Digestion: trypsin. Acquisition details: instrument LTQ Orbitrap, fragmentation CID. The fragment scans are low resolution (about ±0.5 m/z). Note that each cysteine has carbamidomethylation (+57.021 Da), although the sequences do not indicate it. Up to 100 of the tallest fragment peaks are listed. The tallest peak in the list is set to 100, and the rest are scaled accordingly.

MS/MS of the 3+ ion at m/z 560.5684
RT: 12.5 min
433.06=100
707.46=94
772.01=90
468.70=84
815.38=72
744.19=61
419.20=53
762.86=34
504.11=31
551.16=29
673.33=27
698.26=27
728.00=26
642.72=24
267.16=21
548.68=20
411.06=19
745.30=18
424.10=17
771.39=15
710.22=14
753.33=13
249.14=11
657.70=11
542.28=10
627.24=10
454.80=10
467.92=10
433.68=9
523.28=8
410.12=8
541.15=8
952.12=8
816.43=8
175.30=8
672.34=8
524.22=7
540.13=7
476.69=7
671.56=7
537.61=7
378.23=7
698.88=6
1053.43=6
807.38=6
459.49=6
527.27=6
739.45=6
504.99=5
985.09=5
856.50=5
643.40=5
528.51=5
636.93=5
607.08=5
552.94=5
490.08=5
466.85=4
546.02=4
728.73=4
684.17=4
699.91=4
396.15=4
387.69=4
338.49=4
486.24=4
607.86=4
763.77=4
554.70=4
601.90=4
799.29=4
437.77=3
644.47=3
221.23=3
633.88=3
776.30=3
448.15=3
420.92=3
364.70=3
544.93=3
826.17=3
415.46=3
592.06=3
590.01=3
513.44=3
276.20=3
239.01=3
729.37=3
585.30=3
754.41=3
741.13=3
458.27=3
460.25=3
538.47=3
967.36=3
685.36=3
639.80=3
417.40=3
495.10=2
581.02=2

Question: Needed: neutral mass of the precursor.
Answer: The expression (m/z − 1.00728) × 3 evaluates to 1678.683 Da.

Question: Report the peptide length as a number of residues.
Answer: Peptide length = 14 residues.

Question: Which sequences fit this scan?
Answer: HEEACTHAADGYYR
Estimated probability: 99%

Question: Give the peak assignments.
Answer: {"b2-H2O": 249.14, "b2": 267.16, "b3": 396.15, "b7-H2O^2": 424.10, "b7^2": 433.06, "y8-H2O^2": 467.92, "b8^2": 468.70, "y8^2": 476.69, "b9^2": 504.11, "y9^2": 527.27, "y4-NH3": 541.15, "b5": 627.24, "y11^2": 642.72, "y5": 673.33, "y12-H2O^2": 698.26, "y12^2": 707.46, "b6-H2O": 710.22, "y6": 744.19, "y6 iso1": 745.30, "b13^2": 753.33, "y13-H2O^2": 762.86, "y13^2": 772.01, "y7": 815.38, "y7 iso1": 816.43, "y9": 1053.43}

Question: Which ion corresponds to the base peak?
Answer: Identity of m/z 433.06: b7^2 - the first 7 residues (HEEACTH), charge 2+.